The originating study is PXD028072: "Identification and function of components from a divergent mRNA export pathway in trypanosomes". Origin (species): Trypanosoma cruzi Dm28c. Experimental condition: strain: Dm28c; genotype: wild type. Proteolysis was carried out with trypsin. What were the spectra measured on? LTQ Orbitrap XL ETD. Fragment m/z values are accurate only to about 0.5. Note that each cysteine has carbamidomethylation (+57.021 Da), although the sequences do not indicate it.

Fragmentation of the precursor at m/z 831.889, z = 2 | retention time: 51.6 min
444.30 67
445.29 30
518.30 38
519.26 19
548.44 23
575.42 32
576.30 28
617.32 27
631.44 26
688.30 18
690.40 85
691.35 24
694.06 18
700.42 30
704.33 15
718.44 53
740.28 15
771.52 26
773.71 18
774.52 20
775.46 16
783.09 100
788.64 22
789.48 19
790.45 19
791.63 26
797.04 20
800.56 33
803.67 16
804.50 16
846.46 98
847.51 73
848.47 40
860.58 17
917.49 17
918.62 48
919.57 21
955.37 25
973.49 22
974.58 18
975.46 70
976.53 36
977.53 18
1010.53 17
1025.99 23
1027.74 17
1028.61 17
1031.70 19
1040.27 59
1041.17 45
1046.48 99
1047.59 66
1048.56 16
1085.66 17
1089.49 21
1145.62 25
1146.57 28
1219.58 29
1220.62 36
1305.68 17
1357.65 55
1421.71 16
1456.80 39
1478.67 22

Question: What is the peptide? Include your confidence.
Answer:
1) LDECVAEGVDMPLSK (confident)

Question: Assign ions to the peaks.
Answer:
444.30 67 y4
445.29 30 n/a
518.30 38 b4
519.26 19 n/a
548.44 23 n/a
575.42 32 y5
576.30 28 n/a
617.32 27 b5
631.44 26 n/a
688.30 18 b6
690.40 85 y6
691.35 24 y6 M+1
694.06 18 n/a
700.42 30 n/a
704.33 15 n/a
718.44 53 n/a
740.28 15 n/a
771.52 26 y7-18
773.71 18 n/a
774.52 20 n/a
775.46 16 n/a
783.09 100 n/a
788.64 22 n/a
789.48 19 n/a
790.45 19 n/a
791.63 26 n/a
797.04 20 n/a
800.56 33 n/a
803.67 16 n/a
804.50 16 n/a
846.46 98 y8
847.51 73 n/a
848.47 40 n/a
860.58 17 n/a
917.49 17 n/a
918.62 48 n/a
919.57 21 n/a
955.37 25 b9-18
973.49 22 b9
974.58 18 b9 M+1
975.46 70 y9
976.53 36 y9 M+1
977.53 18 n/a
1010.53 17 n/a
1025.99 23 n/a
1027.74 17 n/a
1028.61 17 y10-18
1031.70 19 n/a
1040.27 59 n/a
1041.17 45 n/a
1046.48 99 y10
1047.59 66 y10 M+1
1048.56 16 n/a
1085.66 17 n/a
1089.49 21 n/a
1145.62 25 y11
1146.57 28 n/a
1219.58 29 b11
1220.62 36 n/a
1305.68 17 y12
1357.65 55 n/a
1421.71 16 n/a
1456.80 39 n/a
1478.67 22 n/a

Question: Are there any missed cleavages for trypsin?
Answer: Zero missed sites.

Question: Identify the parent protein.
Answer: Peripherally associated (TCDM_01924, V5B816), residues 64 to 78.

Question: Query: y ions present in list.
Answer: y4, y5, y6, y8, y9, y10, y11 and y12.